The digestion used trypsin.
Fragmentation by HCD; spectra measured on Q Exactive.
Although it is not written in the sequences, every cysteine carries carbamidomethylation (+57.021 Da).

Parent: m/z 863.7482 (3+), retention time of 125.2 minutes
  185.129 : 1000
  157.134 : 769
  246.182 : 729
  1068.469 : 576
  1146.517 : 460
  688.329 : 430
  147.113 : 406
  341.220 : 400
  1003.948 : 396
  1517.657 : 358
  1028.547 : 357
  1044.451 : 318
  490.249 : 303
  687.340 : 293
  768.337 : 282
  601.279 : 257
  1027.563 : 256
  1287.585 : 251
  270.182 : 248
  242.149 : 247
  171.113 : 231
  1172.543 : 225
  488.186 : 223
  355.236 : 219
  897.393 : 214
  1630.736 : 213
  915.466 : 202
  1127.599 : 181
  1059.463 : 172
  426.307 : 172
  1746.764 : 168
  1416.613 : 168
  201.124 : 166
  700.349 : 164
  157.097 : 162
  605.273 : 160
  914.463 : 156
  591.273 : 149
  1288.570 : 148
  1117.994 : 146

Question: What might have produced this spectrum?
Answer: LAIGVEGGFDLTEDKFEYDEDVK, probability 0.99

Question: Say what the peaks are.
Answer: {"185.129": "b2", "157.134": "a2", "246.182": "y2", "1068.469": "y18++", "1146.517": "y20++", "147.113": "y1", "341.220": "int AIGV", "1003.948": "y17++", "1517.657": "y12", "1044.451": "y8", "490.249": "y4", "768.337": "y6", "1287.585": "y10", "270.182": "int IGV", "242.149": "int AIG", "171.113": "int IG", "1172.543": "y9", "355.236": "b4", "897.393": "y7", "1630.736": "y13", "1059.463": "y18-H2O++", "1416.613": "y11", "157.097": "int GV", "605.273": "y5", "1117.994": "y19++"}
Probably mixed in: DGSIDLVINLPNNNTK (2+, m/z 863.95): b6 601.279, y6 687.340, b7 700.349, y8 914.463